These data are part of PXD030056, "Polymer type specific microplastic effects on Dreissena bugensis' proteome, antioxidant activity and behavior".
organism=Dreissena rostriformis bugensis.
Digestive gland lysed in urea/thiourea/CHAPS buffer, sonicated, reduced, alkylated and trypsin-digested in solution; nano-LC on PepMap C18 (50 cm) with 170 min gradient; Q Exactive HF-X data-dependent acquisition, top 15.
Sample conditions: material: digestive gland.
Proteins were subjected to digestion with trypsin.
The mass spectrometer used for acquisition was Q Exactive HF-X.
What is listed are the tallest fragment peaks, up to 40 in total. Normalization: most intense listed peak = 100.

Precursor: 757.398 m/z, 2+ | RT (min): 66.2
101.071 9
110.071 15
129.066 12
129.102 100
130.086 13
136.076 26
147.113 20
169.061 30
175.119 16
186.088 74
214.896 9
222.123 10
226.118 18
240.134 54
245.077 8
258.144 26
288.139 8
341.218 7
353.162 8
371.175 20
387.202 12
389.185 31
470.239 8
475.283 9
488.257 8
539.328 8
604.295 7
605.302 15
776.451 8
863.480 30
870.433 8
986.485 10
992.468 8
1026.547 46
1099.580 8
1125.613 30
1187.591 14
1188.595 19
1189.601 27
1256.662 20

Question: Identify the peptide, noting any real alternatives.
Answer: EKMVYSSTLNTLK (prob. 0.99)

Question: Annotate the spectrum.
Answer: 147.113 is y1, 475.283 is y4, 776.451 is y7, 863.480 is y8, 1026.547 is y9, 1125.613 is y10, 1256.662 is y11, 258.144 is b2, 389.185 is b3, 488.257 is b4, 129.102 is y1-H2O, 130.086 is y1-NH3, 240.134 is b2-H2O, 371.175 is b3-H2O, 470.239 is b4-H2O, 136.076 is immonium Y

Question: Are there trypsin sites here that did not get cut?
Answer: Yes, 1: after K2.

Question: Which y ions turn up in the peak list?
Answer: y1, y4, y7, y8, y9, y10 and y11.